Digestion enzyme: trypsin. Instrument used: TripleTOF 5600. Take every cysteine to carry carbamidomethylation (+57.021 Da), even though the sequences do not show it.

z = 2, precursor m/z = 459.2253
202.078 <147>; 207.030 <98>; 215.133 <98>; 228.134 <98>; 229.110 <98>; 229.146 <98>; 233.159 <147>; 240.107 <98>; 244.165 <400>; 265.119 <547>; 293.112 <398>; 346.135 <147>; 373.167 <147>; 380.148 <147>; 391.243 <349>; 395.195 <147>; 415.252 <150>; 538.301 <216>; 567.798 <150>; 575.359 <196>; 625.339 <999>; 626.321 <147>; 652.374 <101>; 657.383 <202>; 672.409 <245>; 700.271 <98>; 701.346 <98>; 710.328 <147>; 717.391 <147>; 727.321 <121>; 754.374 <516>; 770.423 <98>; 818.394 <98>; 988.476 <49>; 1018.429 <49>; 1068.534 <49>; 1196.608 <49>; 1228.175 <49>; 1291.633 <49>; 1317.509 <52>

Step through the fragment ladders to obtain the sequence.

The precursor's neutral mass is 916.436 Da, given m/z 459.2253 and charge 2+.

The y series goes from the C-terminus, and its starting value is water plus a proton (19.018):
y2 244.165: +225.147 = a gap, perhaps K + P
y4 538.301: +294.136 = tentatively F + F
y5 625.339: +87.038 = S
y6 754.374: +129.035 = E
Intact peptide (MH+) less the final y ion: 163.07 = Y

b series | from N-terminus | start H+ (1.007):
b2 293.112: +292.105 = a gap, perhaps E + Y
b3 380.148: +87.036 = S

Together the steps give YES(294.136 Da)(225.147 Da), with each open stretch written as its mass.

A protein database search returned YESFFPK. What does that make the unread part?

The gap of 294.136 is FF, calculated 294.137.
The gap of 225.147 is PK, calculated 225.148.
The whole peptide comes to 916.433 Da, against 916.436 measured.

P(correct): 0.95
Peak assignments:
244.165: y2
265.119: a2
293.112: b2
380.148: b3
538.301: y4
625.339: y5
754.374: y6